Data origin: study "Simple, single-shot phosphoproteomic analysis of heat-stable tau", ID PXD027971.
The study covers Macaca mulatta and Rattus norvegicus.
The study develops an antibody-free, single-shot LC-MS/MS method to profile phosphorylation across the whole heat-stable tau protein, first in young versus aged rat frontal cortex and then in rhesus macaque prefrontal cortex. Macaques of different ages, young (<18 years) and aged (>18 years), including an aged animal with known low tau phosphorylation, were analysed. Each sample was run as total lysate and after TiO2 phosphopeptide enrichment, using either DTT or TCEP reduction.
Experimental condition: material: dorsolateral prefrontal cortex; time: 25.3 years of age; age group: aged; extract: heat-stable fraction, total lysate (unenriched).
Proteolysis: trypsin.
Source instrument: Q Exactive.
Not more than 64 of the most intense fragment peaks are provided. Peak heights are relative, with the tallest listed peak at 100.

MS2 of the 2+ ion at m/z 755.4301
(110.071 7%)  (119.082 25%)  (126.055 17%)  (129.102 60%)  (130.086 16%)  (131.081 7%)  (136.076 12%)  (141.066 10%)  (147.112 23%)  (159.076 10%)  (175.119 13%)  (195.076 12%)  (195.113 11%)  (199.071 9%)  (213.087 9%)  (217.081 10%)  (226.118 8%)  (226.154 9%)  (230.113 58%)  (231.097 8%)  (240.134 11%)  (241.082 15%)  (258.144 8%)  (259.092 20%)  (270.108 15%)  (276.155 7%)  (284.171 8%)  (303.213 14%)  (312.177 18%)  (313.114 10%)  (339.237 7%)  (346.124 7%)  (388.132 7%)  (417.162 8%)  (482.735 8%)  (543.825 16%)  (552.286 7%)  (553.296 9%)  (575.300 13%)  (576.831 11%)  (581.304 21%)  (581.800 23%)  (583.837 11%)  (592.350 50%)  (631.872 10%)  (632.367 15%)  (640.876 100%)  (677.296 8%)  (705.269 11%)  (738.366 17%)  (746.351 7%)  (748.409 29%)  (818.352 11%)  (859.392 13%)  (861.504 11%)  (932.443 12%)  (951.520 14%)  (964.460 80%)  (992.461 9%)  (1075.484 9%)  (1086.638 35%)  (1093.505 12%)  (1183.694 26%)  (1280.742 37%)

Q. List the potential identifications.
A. TQPPPKLPVGPNHK, probability 99%

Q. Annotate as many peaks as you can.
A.
110.071 → immonium H
129.102 → y1-H2O+
130.086 → y1-NH3+
147.112 → y1+
195.113 → PP internal
213.087 → b2-NH3+
226.118 → QP internal
226.154 → PK internal
230.113 → b2+
284.171 → y2+
339.237 → PKL internal
543.825 → y10++
552.286 → y5+
583.837 → y11-NH3++
592.350 → y11++
632.367 → y12-NH3++
640.876 → y12++
748.409 → y7+
1086.638 → y10+
1183.694 → y11+
1280.742 → y12+

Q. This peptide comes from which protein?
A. NADH dehydrogenase [ubiquinone] 1 alpha subcomplex subunit 7 (EGK_10039, A0A8J8XV89, Macaca mulatta), residues 35 to 48.

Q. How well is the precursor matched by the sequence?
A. Referenced to the computed m/z of 755.4304, the error is -0.5 ppm.

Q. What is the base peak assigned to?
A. It is y12++ at m/z 640.876: the last 12 residues (PPPKLPVGPNHK), charge 2+.